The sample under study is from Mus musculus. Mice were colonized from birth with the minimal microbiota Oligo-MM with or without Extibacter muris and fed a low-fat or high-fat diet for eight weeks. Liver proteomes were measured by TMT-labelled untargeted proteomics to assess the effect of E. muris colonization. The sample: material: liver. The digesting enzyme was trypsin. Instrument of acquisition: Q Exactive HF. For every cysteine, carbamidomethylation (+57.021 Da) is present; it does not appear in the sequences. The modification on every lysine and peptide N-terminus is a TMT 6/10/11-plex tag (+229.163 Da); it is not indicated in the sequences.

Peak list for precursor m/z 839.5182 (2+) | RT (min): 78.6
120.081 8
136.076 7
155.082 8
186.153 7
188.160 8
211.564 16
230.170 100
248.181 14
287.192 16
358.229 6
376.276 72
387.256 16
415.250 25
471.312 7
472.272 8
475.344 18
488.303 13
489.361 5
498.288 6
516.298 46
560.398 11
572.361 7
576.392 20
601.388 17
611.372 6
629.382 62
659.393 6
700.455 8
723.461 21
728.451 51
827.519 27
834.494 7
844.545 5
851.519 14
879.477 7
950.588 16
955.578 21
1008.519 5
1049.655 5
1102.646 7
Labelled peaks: 376.28 is y1, 475.34 is y2, 576.39 is y3, 723.46 is y4, 851.52 is y5, 950.59 is y6, 1049.66 is y7, 287.19 is b1, 415.25 is b2, 516.30 is b3, 629.38 is b4, 728.45 is b5, 827.52 is b6, 955.58 is b7, 1102.65 is b8, 834.49 is y5-NH3, 498.29 is b3-H2O, 611.37 is b4-H2O, 387.26 is a2, 488.30 is a3, 601.39 is a4, 700.46 is a5, 120.08 is F immonium, 230.17 is intact tag
Sequence: GQTLVVQFTVK (0.99)
Modifications: only the fixed ones
Monoisotopic mass: 1677.0231 Da
Mass error: -0.7 ppm
Backbone bonds with an ion: 10 of 10
From protein: Calreticulin (Calr, P14211)
Taxon: Mus musculus
Observed mass: 1677.022 Da
Stretches of unproven order: none